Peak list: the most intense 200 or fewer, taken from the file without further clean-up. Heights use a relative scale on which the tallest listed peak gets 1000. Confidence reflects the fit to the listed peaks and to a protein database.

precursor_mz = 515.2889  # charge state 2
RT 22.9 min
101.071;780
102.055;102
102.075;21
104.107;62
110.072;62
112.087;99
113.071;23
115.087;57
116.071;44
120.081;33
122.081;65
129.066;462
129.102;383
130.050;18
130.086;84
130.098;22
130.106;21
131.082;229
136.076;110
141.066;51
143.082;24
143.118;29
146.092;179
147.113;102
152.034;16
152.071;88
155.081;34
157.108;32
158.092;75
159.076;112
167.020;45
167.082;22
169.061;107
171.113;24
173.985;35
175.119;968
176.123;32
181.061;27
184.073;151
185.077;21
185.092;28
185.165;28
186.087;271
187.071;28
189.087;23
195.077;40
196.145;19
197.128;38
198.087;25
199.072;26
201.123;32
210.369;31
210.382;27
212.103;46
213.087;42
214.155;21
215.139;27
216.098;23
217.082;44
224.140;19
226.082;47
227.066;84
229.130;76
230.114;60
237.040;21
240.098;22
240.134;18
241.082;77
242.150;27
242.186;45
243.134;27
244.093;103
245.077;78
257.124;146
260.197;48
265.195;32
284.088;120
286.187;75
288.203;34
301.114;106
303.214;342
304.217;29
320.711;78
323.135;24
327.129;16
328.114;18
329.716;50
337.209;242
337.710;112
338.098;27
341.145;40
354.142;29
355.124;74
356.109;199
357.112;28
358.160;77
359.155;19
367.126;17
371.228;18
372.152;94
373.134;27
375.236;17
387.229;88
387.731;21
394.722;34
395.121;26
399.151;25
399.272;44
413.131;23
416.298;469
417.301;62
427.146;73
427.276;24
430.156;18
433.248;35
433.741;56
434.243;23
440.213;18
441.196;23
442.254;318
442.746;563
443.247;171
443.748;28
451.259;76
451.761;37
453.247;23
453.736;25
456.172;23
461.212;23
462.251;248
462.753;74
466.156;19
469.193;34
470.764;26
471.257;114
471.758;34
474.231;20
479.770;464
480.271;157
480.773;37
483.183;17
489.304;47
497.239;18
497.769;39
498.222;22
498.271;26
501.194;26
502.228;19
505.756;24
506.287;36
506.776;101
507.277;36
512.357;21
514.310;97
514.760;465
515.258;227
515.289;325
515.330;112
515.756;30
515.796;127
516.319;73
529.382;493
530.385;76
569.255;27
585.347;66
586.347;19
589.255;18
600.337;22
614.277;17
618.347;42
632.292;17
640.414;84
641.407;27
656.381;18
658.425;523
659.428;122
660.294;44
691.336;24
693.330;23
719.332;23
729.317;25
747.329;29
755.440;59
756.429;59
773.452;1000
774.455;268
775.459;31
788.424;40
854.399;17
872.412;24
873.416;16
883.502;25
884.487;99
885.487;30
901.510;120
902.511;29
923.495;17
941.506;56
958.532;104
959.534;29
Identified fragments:
y6 773.452
y1 175.119
a2 101.071
y7-NH3(2+) 442.746
y5 658.425
y4 529.382
y3 416.298
y8(2+) 479.770
b2 129.066
y2 303.214
p(2+) 515.289
y7-H2O(2+) 442.254
internal GQ 186.087
y6 iso1 774.455
y7-NH3(2+) iso1 443.247
y8(2+) iso1 480.271
b3 257.124
p(2+) iso1 515.796
y5 iso1 659.428
y7 901.510
y8-NH3(2+) 471.257
internal GQD 301.114
y8 958.532
internal QD 244.093
imm. E 102.055
p-NH3(2+) 506.776
y7-NH3 884.487
imm. R-NH3 112.087
b4 372.152
y6(2+) 387.229
internal DE-H2O 227.066
y5-H2O 640.414
y5-H2O(2+) 320.711
internal DE 245.077
internal DEL 358.160
a3 229.130
y7(2+) 451.259
y4 iso1 530.385
y2-NH3 286.187
y1-NH3 158.092
b4-NH3 355.124
y3 iso1 417.301
y6-NH3 756.429
y6-H2O 755.440
y8-NH3 941.506
y5(2+) 329.716
internal LK 242.186
y3-NH3 399.272
internal DE-CO 217.082
y7(2+) iso1 451.761
y8(2+) iso2 480.773
p-NH3(2+) iso1 507.277
p-H2O(2+) 506.287
y8-NH3(2+) iso1 471.758
y1-H2O 157.108
y4(2+) 265.195
y1 iso1 176.123
y6 iso2 775.459
y7-NH3 iso1 885.487
y7 iso1 902.511
y8 iso1 959.534
y2 iso1 304.217
b4-H2O 354.142
y7-NH3(2+) iso2 443.748
internal EL 243.134
internal EL-CO 215.139
internal QDE 373.134
b5 501.194
y8-H2O(2+) 470.764
y7-H2O 883.502
internal QD-CO 216.098
b3-NH3 240.098
a2 iso1 102.075
y4-NH3 512.357
y6(2+) iso1 387.731
internal GQDE 430.156
b6 614.277
b5-H2O 483.183
Best hit: AGQDELLKR (99%)
Modifications: none; Matched intensity: 63%; Cleavages seen: 8 of 8; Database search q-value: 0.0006; Neutral mass: 1028.563 Da; Residues whose order the peaks leave open: none

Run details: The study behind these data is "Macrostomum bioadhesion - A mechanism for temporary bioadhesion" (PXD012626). Source species: Macrostomum lignano. Recorded for this sample: strain: DV1. Enzymatic digestion was performed using trypsin. The instrument in this experiment was Q Exactive; ions were fragmented by HCD.